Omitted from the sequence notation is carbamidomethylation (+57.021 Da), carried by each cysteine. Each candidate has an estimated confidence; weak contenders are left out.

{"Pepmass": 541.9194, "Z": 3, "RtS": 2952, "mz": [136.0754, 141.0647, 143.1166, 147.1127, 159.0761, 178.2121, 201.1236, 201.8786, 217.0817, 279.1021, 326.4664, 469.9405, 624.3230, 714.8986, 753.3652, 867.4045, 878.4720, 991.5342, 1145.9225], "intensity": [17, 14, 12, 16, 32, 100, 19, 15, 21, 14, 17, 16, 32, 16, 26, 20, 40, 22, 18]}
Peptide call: DADK(gg)VNNEGCFIK [probable]
Modified residues: a diglycine remnant of ubiquitin on K4; Molecular formula: C67H106N20O25S; Precursor mass error: +0.3 ppm; Explained intensity: 27%; Backbone bonds with an ion: 4 of 12; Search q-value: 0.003; Protein: Tetraspanin-6 (TSPAN6, O43657); Location: 188-200; Neutral mass: 1622.736 Da
Fragment assignments: 147.1127: y1 | 159.0761: a2 | 624.3230: y5 | 753.3652: y6 | 867.4045: y7

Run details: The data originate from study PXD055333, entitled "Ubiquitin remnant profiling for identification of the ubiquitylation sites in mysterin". organism=Homo sapiens. Recorded for this sample: strain: HEK293T; material: cells; genotype: mysterin RING finger mutant (H4014N) overexpression; extract: K-ε-GG ubiquitin remnant peptide enrichment. The digestion used trypsin. Instrument and fragmentation method: Orbitrap Fusion Lumos, HCD.